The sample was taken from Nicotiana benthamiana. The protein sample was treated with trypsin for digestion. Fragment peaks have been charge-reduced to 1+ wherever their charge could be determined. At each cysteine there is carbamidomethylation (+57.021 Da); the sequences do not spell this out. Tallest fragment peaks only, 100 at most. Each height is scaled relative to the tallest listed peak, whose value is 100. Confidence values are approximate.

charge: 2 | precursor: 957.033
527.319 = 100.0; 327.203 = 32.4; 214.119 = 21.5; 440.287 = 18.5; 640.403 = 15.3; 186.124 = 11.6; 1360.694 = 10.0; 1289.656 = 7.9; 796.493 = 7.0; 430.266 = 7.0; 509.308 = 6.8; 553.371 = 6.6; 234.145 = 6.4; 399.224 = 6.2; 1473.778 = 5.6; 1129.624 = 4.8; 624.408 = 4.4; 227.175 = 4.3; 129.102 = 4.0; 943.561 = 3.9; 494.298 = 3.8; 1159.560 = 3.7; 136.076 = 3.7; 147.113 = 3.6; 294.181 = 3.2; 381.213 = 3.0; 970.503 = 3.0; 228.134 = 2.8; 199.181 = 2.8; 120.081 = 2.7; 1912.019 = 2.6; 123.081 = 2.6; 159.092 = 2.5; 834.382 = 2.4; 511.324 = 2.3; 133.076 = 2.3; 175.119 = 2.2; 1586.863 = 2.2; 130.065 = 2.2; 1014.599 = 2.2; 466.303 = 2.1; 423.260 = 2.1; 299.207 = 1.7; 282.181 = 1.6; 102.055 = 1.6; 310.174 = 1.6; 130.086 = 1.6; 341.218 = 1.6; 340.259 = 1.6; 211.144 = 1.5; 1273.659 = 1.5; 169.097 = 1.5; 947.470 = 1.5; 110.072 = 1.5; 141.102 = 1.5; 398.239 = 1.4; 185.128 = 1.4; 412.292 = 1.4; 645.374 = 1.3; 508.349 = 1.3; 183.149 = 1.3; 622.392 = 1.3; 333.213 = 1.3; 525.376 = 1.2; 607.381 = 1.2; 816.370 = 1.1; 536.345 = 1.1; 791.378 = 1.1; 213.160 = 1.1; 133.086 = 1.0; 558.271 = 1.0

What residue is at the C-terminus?
Lysine, i.e. K.

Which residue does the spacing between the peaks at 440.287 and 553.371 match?
The gap amounts to 113.084; the matching residue is leucine or isoleucine (L/I) at residue mass 113.084.

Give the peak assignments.
y5 527.319, b3 327.203, b2 214.119, b4 440.287, y6 640.403, a2 186.124, y13 1360.694, y12 1289.656, y8 796.493, y4 430.266, y5-H2O 509.308, b5 553.371, y2 234.145, y14 1473.778, y11 1129.624, b6 624.408, int IL 227.175, y1-H2O 129.102, y9 943.561, y1 147.113, int PPV 294.181, int PPVS 381.213, b9 970.503, int IL-CO 199.181, imm(F) 120.081, y15 1586.863, y10 1014.599, b4-NH3 423.260, a3 299.207, b3-NH3 310.174, y1-NH3 130.086, int ILL 340.259, int LP 211.144, b12 1273.659, int LA 185.128, a4 412.292, int LP-CO 183.149, y6-H2O 622.392, y3 333.213, a5 525.376, b6-NH3 607.381, b5-NH3 536.345, int VI 213.160

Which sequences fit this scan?
1. NVILLACDAFGVLPPVSK, 99%

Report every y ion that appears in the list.
y1, y2, y3, y4, y5, y6, y8, y9, y10, y11, y12, y13, y14 and y15.

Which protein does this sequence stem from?
phosphoenolpyruvate carboxykinase (ATP) (LOC104235885, A0A1U7XED9, Nicotiana sylvestris), residues 468 to 485; number of other genes with the same peptide: 2.

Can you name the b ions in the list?
b2, b3, b4, b5, b6, b9 and b12.

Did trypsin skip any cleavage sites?
None present.